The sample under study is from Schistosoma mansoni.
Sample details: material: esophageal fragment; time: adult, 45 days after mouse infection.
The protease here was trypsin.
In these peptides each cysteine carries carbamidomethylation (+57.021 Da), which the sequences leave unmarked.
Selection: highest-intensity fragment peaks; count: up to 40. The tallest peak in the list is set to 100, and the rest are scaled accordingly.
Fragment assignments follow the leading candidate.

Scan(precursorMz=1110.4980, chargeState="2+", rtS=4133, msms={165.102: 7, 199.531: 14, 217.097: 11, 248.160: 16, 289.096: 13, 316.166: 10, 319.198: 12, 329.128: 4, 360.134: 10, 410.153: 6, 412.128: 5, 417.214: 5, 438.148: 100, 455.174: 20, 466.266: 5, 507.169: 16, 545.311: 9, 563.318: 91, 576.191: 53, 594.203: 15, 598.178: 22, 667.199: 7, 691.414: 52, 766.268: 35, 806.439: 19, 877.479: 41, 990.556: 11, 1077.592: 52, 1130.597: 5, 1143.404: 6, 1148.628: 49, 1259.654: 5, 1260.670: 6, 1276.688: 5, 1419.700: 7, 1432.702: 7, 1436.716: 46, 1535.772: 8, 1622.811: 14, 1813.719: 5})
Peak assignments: no ion series assigned
Potential peptides: none found